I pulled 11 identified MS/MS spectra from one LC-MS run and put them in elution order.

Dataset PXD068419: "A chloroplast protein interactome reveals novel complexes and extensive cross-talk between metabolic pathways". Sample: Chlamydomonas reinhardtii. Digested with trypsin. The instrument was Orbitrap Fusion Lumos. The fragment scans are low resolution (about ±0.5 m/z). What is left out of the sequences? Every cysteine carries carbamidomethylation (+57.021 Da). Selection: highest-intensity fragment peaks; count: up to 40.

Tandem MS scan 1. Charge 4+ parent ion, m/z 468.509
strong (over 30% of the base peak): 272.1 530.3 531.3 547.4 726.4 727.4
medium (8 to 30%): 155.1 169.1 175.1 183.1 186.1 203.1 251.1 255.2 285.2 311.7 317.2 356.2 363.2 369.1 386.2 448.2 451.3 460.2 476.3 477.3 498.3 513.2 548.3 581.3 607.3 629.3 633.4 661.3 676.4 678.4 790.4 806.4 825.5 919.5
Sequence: KAYLAENAGKVPVGSNPR
P(correct): 99%
Monoisotopic mass: 1870.0061 Da
Fragment assignments:
y1	175.1
b2-17	183.1
y2-17	255.2
y2	272.1
b3	363.2
y3	386.2
b13^3 or a4	448.2
b4	476.3
y5-17	513.2
y5	530.3
y5+i	531.3
b5	547.4
b5+i	548.3
y6	629.3
b6	676.4
y7	726.4
y7+i	727.4
b7	790.4
y8	825.5

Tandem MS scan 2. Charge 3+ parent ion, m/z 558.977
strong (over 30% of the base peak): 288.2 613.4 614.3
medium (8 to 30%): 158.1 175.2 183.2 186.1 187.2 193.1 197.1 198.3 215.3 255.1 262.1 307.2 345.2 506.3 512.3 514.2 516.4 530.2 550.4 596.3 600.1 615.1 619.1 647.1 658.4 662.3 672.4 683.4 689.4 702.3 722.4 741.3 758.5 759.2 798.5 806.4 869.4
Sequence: GSQKEIYAGKPIDLR
P(correct): 99%
Monoisotopic mass: 1673.9101 Da
Fragment assignments:
y1-17	158.1
y1	175.2
b3-18	255.1
y2	288.2
y5^2	307.2
y9^3	345.2
b5-18	512.3
y4	516.4
b5	530.2
y5-17	596.3
y5	613.4
y5+i	614.3
y6	741.3
y7	798.5
b7	806.4
y8	869.4

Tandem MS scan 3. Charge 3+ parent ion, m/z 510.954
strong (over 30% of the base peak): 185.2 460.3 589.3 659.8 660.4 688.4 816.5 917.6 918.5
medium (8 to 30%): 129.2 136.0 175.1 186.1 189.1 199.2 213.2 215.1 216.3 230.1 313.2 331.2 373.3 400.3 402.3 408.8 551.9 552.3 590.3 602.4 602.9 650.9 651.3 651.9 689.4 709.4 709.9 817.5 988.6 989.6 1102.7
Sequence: LVDTNATKVESVVR
P(correct): 99%
Monoisotopic mass: 1529.8413 Da
Fragment assignments:
y1	175.1
a2	185.2
b2	213.2
b4^2	215.1
y3	373.3
y11^3	402.3
y7^2	408.8
y4	460.3
y10^2	552.3
y5	589.3
y5+i	590.3
y11^2	602.4
y12-18^2	650.9
y12^2	659.8
y6	688.4
y6+i	689.4
y13^2	709.4
y7	816.5
y7+i	817.5
y8	917.6
y8+i	918.5
y9	988.6
y9+i	989.6
y10	1102.7

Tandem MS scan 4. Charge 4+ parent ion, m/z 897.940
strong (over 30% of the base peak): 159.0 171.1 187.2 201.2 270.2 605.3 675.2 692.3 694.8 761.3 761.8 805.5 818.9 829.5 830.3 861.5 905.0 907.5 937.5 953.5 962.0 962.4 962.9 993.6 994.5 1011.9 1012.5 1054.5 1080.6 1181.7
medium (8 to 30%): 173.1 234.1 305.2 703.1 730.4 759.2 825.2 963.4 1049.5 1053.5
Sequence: KLLEGEECRM[+15.9949]SGDLSSNVTVSVTSSTISSNVASK
P(correct): 90%
Monoisotopic mass: 3587.7295 Da
Fragment assignments:
y2	234.1
y3	305.2
y6	605.3
y7	692.3
b13^2	761.3
y8	805.5
y17-18^2	825.2
b15^2	861.5
b16^2	905.0
b17^2	962.4
y10	993.6
y10+i	994.5
b18^2	1011.9
b19-18^2 or b19-17^2	1053.5
y11	1080.6
y12	1181.7

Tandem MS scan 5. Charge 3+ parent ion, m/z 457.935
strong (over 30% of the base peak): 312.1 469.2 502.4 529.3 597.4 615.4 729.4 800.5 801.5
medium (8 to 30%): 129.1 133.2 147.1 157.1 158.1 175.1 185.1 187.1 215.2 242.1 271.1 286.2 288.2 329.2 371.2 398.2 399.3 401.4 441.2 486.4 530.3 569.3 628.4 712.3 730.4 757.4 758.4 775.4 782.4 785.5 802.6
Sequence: RQIAQCLTLLR
P(correct): 99%
Monoisotopic mass: 1370.7816 Da
Fragment assignments:
a1	129.1
y1-18	157.1
y1	175.1
y2	288.2
b3	398.2
y3	401.4
b4	469.2
b8^2	486.4
y4	502.4
b5	597.4
y5	615.4
b6	757.4
b6+i	758.4
y6	775.4

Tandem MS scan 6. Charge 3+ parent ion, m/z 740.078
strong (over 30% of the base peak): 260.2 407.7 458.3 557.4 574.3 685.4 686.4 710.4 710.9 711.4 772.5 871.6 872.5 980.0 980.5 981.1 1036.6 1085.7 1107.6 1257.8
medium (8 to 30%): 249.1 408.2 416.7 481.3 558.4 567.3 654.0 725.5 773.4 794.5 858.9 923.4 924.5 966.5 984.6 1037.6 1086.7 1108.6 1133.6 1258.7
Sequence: TRAEVKFEGDTLVNRIELK
P(correct): 99%
Monoisotopic mass: 2217.2117 Da
Fragment assignments:
y2	260.2
b7^2	416.7
b4	458.3
b8^2	481.3
b5	557.4
b5+i	558.4
b10^2	567.3
b17^3	654.0
b6	685.4
b6+i	686.4
y6	772.5
y6+i	773.4
b15^2	858.9
y7	871.6
y7+i	872.5
y8-18	966.5
b17^2	980.0
y8	984.6
b18^2	1036.6
y9	1085.7
y9+i	1086.7
b10	1133.6
y11	1257.8
y11+i	1258.7

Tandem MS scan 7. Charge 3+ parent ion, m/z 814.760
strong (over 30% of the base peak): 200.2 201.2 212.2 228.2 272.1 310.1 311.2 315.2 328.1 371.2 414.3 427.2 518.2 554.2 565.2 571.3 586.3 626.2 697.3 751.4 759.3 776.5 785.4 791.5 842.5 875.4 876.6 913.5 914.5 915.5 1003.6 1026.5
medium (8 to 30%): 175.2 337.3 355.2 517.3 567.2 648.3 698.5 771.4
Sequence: KAQAGDVDGAIAENVKVQMEQLK
P(correct): 99%
Monoisotopic mass: 2441.2584 Da
Fragment assignments:
b2	200.2
b3-17	311.2
b3	328.1
y4	517.3
b6	571.3
y5	648.3
y6	776.5
b8	785.4
b9	842.5
y7	875.4
b10	913.5
y8	1003.6
b11	1026.5

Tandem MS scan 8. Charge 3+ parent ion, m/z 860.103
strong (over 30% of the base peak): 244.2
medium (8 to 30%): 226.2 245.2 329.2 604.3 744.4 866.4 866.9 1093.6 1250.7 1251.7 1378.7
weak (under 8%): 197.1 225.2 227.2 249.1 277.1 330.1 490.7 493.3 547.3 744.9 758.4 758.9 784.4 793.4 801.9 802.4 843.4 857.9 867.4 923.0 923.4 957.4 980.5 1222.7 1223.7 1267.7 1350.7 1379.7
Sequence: GRDFKLGSFLEQHSELFEVDPK
P(correct): 90%
Monoisotopic mass: 2577.2864 Da
Fragment assignments:
b2-17	197.1
y2-18	226.2
y2	244.2
b3	329.2
b5	604.3
b13^2	758.4
b14^2	801.9
b8-18	843.4
b15^2	866.4
a9	980.5
a10	1093.6
b11	1250.7
b11+i	1251.7
b12	1378.7
b12+i	1379.7

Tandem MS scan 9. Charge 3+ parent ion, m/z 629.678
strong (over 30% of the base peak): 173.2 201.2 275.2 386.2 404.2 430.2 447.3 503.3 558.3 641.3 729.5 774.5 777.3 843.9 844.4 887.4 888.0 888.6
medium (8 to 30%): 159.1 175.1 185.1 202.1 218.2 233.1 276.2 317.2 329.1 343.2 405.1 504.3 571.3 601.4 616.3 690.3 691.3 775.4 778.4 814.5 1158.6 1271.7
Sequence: ISNDVLRESVSALVEGAK
P(correct): 99%
Monoisotopic mass: 1886.0109 Da
Fragment assignments:
a2	173.2
b2	201.2
y2	218.2
y3	275.2
y4	404.2
b4	430.2
y5	503.3
y5+i	504.3
y6	616.3
y14^2	729.5
y8	774.5
y8+i	775.4
y16^2	843.9
y17^2	887.4
b12	1271.7

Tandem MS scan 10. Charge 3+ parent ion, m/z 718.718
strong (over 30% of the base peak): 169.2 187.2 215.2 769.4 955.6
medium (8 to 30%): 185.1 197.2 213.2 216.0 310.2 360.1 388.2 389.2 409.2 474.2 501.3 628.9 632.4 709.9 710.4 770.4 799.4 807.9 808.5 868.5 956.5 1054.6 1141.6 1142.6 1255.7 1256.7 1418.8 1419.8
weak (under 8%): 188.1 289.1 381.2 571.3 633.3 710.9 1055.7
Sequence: TLLPDPVYNSVSVHMLVNR
P(correct): 99%
Monoisotopic mass: 2153.1303 Da
Fragment assignments:
a2	187.2
b2-18	197.2
b4^2	213.2
b2	215.2
y2	289.1
y10^3	381.2
y3	388.2
y4	501.3
y10^2	571.3
y5	632.4
y5+i	633.3
y12^2	709.9
y6	769.4
y6+i	770.4
y14-17^2 or y14-18^2	799.4
y14^2	807.9
y7	868.5
y8	955.6
y8+i	956.5
y9	1054.6
y9+i	1055.7
y10	1141.6
y10+i	1142.6
y11	1255.7
y11+i	1256.7
y12	1418.8
y12+i	1419.8

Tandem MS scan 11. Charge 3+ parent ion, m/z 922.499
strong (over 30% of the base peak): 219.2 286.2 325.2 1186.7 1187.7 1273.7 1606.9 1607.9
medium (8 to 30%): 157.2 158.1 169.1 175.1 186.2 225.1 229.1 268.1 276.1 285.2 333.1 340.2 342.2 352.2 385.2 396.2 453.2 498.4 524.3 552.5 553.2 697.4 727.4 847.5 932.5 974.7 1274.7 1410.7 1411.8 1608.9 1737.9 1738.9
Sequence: VFQGVGVELVMPVHSPAVQQIEFVR
P(correct): 90%
Monoisotopic mass: 2764.4734 Da
Fragment assignments:
y1-18	157.2
y1	175.1
a2	219.2
b2-18	229.1
y4^2	276.1
y6^2	396.2
y10	1186.7
y10+i	1187.7
y11	1273.7
y11+i	1274.7
y12	1410.7
y12+i	1411.8
y14	1606.9
y14+i	1607.9
y15	1737.9
y15+i	1738.9